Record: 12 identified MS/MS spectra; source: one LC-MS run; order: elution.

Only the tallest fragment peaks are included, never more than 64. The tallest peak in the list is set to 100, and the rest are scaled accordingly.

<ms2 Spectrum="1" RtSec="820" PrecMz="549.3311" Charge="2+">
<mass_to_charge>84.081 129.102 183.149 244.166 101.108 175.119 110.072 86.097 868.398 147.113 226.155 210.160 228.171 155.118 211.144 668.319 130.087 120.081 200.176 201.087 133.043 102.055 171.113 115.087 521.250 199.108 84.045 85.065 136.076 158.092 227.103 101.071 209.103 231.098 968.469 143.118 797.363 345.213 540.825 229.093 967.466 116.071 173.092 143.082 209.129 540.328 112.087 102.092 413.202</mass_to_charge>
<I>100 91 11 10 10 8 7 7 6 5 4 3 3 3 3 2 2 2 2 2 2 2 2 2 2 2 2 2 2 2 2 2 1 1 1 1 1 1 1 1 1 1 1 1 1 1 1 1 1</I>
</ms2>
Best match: KPESVIVTPK (0.90)
Mods: none; Precursor mass error: -1.4 ppm; Matched intensity: 73%; Backbone bonds with an ion: 4 of 9
Ion assignments:
84.081  Imm-K-NH3
129.102  y1-H2O
244.166  y2
101.108  a1
86.097  Imm-L/I
147.113  y1
226.155  b2
130.087  y1-NH3
102.055  Imm-E
84.045  Imm-E-H2O
345.213  y3
540.825  parent-NH3++
209.129  b2-NH3
540.328  parent-H2O++

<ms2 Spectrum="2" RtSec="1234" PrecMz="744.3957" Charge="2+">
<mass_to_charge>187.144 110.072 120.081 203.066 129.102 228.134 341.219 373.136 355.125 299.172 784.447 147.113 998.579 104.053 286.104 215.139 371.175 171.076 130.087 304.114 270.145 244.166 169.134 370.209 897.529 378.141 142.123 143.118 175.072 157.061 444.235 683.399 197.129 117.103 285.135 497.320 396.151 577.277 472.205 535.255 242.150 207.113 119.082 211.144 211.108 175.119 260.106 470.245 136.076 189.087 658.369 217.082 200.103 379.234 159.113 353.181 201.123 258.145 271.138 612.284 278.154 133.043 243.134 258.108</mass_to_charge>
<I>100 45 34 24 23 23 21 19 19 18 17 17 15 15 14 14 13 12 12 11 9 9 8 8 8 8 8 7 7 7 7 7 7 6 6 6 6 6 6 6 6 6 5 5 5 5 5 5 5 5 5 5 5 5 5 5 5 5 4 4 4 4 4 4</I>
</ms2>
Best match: SDTSVTITWRPPK (0.99)
Mods: none; Precursor mass error: -0.8 ppm; Matched intensity: 31%; Backbone bonds with an ion: 10 of 12
Ion assignments:
203.066  b2
129.102  y1-H2O
341.219  y3
373.136  b4-H2O
784.447  y6
147.113  y1
998.579  y8
286.104  b3-H2O
130.087  y1-NH3
304.114  b3
244.166  y2
897.529  y7
175.072  a2
444.235  internal TWR
683.399  y5
497.320  y4
472.205  b5-H2O

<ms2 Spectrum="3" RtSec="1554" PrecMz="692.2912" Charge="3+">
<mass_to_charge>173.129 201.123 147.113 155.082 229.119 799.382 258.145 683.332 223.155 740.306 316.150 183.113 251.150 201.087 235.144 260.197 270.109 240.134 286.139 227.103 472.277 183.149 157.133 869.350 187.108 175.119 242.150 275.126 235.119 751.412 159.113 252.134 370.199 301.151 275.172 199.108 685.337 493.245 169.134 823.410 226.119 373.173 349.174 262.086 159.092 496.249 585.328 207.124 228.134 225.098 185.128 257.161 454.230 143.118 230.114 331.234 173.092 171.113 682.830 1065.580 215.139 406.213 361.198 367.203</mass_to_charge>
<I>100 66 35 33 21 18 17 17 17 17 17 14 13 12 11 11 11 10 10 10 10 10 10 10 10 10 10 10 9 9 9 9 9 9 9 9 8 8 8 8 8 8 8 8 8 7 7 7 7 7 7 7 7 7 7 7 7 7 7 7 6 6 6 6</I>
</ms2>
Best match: LSLGDVC(+57.02)TC(+57.02)AEESC(+57.02)SMQK (0.90)
Mods: carbamidomethylation on C7, carbamidomethylation on C9 and carbamidomethylation on C14; Precursor mass error: +2.0 ppm; Matched intensity: 39%; Backbone bonds with an ion: 8 of 17
Ion assignments:
173.129  a2
201.123  b2
147.113  y1
258.145  y2-NH3
740.306  y6
183.113  b2-H2O
286.139  internal LGD
869.350  y7
275.172  y2
493.245  y4
373.173  internal SLGD
585.328  b6
257.161  y2-H2O
406.213  y3

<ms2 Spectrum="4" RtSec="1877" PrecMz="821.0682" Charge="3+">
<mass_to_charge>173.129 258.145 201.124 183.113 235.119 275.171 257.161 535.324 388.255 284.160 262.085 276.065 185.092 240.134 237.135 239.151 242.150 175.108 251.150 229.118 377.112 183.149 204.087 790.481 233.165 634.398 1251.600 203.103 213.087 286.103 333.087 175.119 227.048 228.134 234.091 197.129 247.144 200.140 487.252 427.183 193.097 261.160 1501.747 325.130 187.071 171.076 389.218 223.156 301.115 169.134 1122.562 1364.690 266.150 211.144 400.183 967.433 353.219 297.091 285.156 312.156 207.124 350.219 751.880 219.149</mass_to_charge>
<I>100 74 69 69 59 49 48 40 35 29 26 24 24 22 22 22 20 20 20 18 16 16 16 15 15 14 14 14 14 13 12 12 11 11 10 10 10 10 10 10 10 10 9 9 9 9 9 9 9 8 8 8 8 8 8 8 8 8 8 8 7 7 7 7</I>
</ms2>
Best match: VTTC(+57.02)DGAGVVHLEC(+57.02)GDGVVFLQK (0.90)
Mods: carbamidomethylation on C4 and carbamidomethylation on C14; Precursor mass error: +2.0 ppm; Matched intensity: 71%; Backbone bonds with an ion: 10 of 22
Ion assignments:
173.129  a2
258.145  y2-NH3
201.124  b2
183.113  b2-H2O
275.171  y2
257.161  y2-H2O
535.324  y4
388.255  y3
284.160  b3-H2O
262.085  internal TC(+57.02)
276.065  internal C(+57.02)D
185.092  internal TT-H2O
237.135  internal VH
242.150  internal LQ
175.108  internal TT-CO
251.150  internal HL
377.112  internal TC(+57.02)D
790.481  y7
233.165  internal FL-CO
634.398  y5
1251.600  y11
203.103  internal TT
333.087  internal C(+57.02)DG
228.134  internal AGV
234.091  internal TC(+57.02)-CO
247.144  internal VF
261.160  internal FL
1501.747  y13
389.218  internal FLQ
223.156  internal HL-CO
301.115  internal DGAG
1122.562  y10
1364.690  y12
285.156  internal GAGV
350.219  internal VHL
219.149  internal VF-CO

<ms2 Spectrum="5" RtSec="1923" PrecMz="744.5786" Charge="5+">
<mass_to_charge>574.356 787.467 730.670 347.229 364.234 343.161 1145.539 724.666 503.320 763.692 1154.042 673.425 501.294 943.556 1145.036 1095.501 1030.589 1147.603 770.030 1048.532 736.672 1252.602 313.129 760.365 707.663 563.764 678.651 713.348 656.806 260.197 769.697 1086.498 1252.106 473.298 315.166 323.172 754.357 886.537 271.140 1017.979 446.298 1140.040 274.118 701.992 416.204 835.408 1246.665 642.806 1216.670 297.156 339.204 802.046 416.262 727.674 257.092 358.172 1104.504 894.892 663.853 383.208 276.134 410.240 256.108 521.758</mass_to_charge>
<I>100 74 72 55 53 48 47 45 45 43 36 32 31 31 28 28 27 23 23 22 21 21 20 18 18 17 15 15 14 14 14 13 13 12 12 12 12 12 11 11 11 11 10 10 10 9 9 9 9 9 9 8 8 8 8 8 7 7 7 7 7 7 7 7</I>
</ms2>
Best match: LHLHPSSC(+57.02)HGWIIGEHGDSSVPVWSGVNVAGVSLK (0.99)
Mods: carbamidomethylation on C8; Precursor mass error: +2.5 ppm; Matched intensity: 67%; Backbone bonds with an ion: 21 of 34
Ion assignments:
574.356  y6
787.467  y8
347.229  y3
364.234  b3
1145.539  b21-H2O++ 13C
503.320  y5
1154.042  b21++
673.425  y7
501.294  b4
943.556  y10
1145.036  b21-H2O++
1095.501  b20-H2O++
1030.589  y11
1147.603  y23++
770.030  b21+++ 13C
736.672  b20+++
1252.602  b23++ 13C
707.663  b19+++
563.764  b10++
678.651  b18+++
713.348  b12++
656.806  b11++
260.197  y2
769.697  b21+++
1252.106  b23++
473.298  a4
315.166  internal AGVS
886.537  y9
271.140  internal GVN
446.298  y4
274.118  internal WS
1216.670  y12
802.046  b22+++
358.172  internal SGVN
1104.504  b20++
383.208  internal PVW
256.108  internal WS-H2O

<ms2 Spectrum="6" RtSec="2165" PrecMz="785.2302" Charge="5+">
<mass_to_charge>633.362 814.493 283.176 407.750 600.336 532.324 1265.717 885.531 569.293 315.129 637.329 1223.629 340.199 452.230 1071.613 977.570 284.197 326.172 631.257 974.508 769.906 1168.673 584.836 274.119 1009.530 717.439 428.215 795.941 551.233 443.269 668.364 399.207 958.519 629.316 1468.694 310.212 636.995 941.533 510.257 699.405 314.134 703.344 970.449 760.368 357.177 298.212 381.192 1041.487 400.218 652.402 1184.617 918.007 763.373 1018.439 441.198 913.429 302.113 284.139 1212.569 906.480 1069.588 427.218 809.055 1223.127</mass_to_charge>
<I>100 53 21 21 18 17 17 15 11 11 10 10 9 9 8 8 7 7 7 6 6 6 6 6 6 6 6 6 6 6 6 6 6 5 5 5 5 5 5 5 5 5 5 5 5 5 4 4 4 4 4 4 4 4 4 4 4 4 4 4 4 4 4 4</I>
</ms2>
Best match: VLAENLAGPGKPSTETDPVLVKDPIDPPWAPGKPFIR (0.90)
Mods: none; Precursor mass error: +2.7 ppm; Matched intensity: 67%; Backbone bonds with an ion: 10 of 36
Ion assignments:
633.362  y11++
814.493  y7
283.176  internal PGK
407.750  y7++
532.324  y4
1265.717  y11
885.531  y8
315.129  internal AEN
340.199  internal GPGK
452.230  internal PPWA
1071.613  y9
284.197  b3
326.172  internal DPI
631.257  internal PSTETD
1168.673  y10
584.836  y10++
717.439  y6
428.215  internal LAEN
795.941  y14++
443.269  y8++
668.364  b14++
958.519  y17-NH3++
310.212  internal PVL
510.257  b5-NH3
314.134  internal TDP
357.177  internal ENL
381.192  internal PPW
652.402  internal PVLVKD
441.198  internal DPID
284.139  internal PW

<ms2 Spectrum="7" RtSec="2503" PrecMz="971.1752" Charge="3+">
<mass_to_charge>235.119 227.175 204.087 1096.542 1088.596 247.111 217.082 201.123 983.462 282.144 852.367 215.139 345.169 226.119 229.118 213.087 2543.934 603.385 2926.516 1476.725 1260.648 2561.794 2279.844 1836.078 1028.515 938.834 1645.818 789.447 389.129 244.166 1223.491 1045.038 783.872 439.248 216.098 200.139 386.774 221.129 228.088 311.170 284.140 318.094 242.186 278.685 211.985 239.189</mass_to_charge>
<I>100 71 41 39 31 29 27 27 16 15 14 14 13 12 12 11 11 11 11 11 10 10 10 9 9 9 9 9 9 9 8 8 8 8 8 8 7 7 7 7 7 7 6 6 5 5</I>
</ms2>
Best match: HPQEGSFSLLILLTDGDPTTGETNLKK (0.90)
Mods: none; Precursor mass error: +2.2 ppm; Matched intensity: 36%; Backbone bonds with an ion: 8 of 26
Ion assignments:
235.119  b2
1096.542  b10
1088.596  y10
983.462  b9
852.367  b8-H2O
345.169  b3-H2O
603.385  y5
1476.725  y14
1260.648  y12
789.447  y7
389.129  internal TDGD

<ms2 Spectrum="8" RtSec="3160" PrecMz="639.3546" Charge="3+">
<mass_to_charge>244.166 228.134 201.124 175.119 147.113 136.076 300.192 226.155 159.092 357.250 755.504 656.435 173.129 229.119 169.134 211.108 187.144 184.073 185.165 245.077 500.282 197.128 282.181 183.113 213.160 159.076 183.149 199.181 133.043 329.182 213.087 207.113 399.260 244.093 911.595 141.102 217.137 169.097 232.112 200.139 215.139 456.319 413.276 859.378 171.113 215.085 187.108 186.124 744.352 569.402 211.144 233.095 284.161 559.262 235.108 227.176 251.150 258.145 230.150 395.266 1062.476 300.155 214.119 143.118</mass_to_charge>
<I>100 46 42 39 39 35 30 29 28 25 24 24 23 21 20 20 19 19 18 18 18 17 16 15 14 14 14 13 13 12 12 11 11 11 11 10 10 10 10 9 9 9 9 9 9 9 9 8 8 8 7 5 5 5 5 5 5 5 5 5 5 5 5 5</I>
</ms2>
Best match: VQTSIDEMTGVVSIVLPK (0.99)
Mods: none; Precursor mass error: +4.4 ppm; Matched intensity: 42%; Backbone bonds with an ion: 11 of 17
Ion assignments:
244.166  y2
228.134  b2
147.113  y1
300.192  internal VSI
226.155  y2-H2O
357.250  y3
755.504  y7
656.435  y6
211.108  b2-NH3
282.181  internal VSI-H2O
329.182  b3
399.260  internal VVSI
911.595  y9
200.139  a2
456.319  y4
413.276  internal SIVL
569.402  y5
258.145  internal TGV
1062.476  b10

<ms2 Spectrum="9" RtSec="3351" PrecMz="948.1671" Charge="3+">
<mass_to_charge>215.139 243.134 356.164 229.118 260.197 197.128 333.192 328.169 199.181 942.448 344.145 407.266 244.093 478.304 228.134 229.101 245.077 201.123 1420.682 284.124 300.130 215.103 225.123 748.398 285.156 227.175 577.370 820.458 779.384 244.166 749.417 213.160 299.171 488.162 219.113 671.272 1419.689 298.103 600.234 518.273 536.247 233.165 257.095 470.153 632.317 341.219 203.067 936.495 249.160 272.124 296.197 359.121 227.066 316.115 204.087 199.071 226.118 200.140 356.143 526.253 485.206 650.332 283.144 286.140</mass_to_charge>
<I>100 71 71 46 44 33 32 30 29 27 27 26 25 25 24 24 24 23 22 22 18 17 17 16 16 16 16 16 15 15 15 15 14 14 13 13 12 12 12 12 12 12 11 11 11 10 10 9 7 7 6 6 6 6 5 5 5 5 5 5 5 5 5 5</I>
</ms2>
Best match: ELVDSVPAHTELVLLNAVYFNGQWK (0.90)
Mods: none; Precursor mass error: +3.3 ppm; Matched intensity: 30%; Backbone bonds with an ion: 6 of 24
Ion assignments:
215.139  a2
243.134  b2
333.192  y2
942.448  y7
300.130  internal NGQ
225.123  b2-H2O
285.156  internal NAV
779.384  y6
299.171  internal LNA
518.273  y4
536.247  internal PAHTE
632.317  y5
341.219  internal LLN
526.253  b5-H2O

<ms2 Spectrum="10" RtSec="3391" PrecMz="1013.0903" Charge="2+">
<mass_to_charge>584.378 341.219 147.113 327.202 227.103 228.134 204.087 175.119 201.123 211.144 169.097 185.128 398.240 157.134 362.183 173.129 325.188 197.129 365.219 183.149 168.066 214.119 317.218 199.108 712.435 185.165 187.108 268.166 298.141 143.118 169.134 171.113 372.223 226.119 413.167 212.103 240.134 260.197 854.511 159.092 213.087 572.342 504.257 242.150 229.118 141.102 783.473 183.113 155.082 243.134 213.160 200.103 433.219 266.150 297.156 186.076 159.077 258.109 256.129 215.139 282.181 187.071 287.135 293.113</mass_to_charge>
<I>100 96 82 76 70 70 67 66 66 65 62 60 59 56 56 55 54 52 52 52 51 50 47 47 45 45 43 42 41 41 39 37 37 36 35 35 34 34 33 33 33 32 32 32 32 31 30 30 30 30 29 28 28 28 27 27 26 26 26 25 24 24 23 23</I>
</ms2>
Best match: LVQIEYALAAVAAGAPAVGIK (0.90)
Mods: none; Precursor mass error: -0.5 ppm; Matched intensity: 19%; Backbone bonds with an ion: 9 of 20
Ion assignments:
584.378  y6
341.219  b3
147.113  y1
317.218  y3
712.435  y8
185.165  a2
260.197  y2
854.511  y10
783.473  y9
213.160  b2

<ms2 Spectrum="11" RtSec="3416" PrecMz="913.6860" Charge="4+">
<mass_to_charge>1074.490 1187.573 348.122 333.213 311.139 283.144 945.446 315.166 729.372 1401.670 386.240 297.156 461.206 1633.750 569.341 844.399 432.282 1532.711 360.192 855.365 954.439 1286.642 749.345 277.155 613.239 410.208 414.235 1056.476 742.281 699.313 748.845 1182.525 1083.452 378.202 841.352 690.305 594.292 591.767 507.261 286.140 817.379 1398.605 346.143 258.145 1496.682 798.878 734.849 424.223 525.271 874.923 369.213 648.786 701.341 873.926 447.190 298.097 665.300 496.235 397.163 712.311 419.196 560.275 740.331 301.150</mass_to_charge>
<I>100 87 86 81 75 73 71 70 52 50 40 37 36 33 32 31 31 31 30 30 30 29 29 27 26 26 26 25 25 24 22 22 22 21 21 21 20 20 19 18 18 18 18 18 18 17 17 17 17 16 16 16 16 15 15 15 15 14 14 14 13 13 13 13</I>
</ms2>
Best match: LSNVNQMEHGETGVVFYLTMDVLETDC(+57.02)HVVSK (0.98)
Mods: carbamidomethylation on C27; Precursor mass error: +2.6 ppm; Matched intensity: 80%; Backbone bonds with an ion: 17 of 31
Ion assignments:
1074.490  y9
1187.573  y10
348.122  internal TMD
333.213  y3
311.139  internal FY
283.144  internal FY-CO
945.446  y8
315.166  b3
729.372  y6
1401.670  y12
386.240  a4
297.156  b3-H2O
461.206  internal LTMD
1633.750  y14
569.341  y5
844.399  y7
432.282  y4
1532.711  y13
360.192  internal YLT-H2O
1286.642  y11
749.345  b14++ 13C
277.155  internal YL
410.208  internal VFY
414.235  b4
1056.476  y9-H2O
699.313  b13++
748.845  b14++
378.202  internal YLT
690.305  b13-H2O++
594.292  y10++
817.379  y14++
346.143  internal MDV
258.145  internal TGV
1496.682  b14
424.223  internal FYL
525.271  internal FYLT
701.341  y12++
873.926  y15++
447.190  internal TMDV
298.097  internal C(+57.02)H
496.235  internal C(+57.02)HVV
397.163  internal C(+57.02)HV
740.331  b14-NH3++
301.150  internal SNV

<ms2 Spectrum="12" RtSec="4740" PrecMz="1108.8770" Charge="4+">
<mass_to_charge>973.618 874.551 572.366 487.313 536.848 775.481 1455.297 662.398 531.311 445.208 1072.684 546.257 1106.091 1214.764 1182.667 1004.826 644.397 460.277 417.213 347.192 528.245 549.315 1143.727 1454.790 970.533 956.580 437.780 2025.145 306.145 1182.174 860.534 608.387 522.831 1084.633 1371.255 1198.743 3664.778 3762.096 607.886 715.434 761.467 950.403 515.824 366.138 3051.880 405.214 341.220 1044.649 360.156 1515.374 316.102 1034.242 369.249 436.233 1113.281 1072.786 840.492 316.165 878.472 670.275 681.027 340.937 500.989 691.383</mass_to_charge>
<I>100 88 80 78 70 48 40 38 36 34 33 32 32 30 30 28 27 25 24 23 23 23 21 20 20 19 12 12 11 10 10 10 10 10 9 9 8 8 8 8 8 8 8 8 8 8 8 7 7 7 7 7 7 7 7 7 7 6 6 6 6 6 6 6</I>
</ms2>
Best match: ILAHNLIVVVAAYFPAEFTPEIHLSVDKFLQQLALALAEK (0.90)
Mods: none; Precursor mass error: +4.0 ppm; Matched intensity: 73%; Backbone bonds with an ion: 17 of 39
Ion assignments:
973.618  b9
874.551  b8
572.366  b11++
487.313  b9++
536.848  b10++
775.481  b7
1455.297  y26++ 13C
662.398  b6
531.311  y5
445.208  internal FPAE
1072.684  b10
546.257  internal PAEFT
1214.764  b12
644.397  y6
460.277  y4
347.192  y3
549.315  b5
1143.727  b11
1454.790  y26++
956.580  y9
437.780  b8++
306.145  internal AAY
1182.174  y21++
608.387  b12++ 13C
1084.633  y10
607.886  b12++
715.434  y7
405.214  internal VAAY
341.220  internal NLI
369.249  internal VVVA
436.233  internal LAHN
316.165  internal FPA

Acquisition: Conditions of this sample: organism: Vibrio anguillarum. Proteins were digested with trypsin. Note that the data were acquired on Q Exactive with HCD fragmentation.